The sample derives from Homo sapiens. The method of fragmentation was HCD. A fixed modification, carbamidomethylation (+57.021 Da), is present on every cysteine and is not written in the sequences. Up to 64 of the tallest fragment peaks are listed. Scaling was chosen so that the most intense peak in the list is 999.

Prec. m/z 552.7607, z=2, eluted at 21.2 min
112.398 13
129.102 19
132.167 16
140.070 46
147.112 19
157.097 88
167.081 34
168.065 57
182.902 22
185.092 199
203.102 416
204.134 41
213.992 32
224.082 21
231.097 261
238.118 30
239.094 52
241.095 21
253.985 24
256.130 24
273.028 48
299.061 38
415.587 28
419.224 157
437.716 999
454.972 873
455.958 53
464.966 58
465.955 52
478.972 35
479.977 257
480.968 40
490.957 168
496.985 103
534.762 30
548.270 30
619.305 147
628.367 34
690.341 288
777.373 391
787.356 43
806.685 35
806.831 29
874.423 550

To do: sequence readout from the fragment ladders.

The precursor ion (m/z 552.7607, charge 2+) has a neutral mass of 1103.507 Da.

y-ion series, C-terminus onward, starting at 19.018 (water plus a proton):
y1 147.112: +128.094 = K
y2 204.134: +57.022 = G
y4 419.224: +215.090 = a gap, perhaps N + T, or Q + S
y5 548.270: +129.046 = E
y6 619.305: +71.035 = A
y7 690.341: +71.036 = A
y8 777.373: +87.032 = S
y9 874.423: +97.050 = P
Subtracting the last y ion from MH+: 230.09 = a gap, perhaps E + T, or M + V

Putting the steps together: (230.09 Da)PSAAE(215.090 Da)GK. This is not a full sequence.

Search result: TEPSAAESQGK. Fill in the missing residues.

230.09: TE, 230.090 by calculation
215.090: SQ, 215.091 by calculation
Calculated mass 1103.509 Da; observed 1103.507 Da.

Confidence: very strong
Peak labels:
147.112 → y1
204.134 → y2
419.224 → y4
548.270 → y5
619.305 → y6
690.341 → y7
777.373 → y8
874.423 → y9
437.716 → y9²⁺
231.097 → b2
129.102 → y1-H2O
203.102 → a2
157.097 → int PS-CO
167.081 → int PS-H2O
185.092 → int PS
238.118 → int PSA-H2O
256.130 → int PSA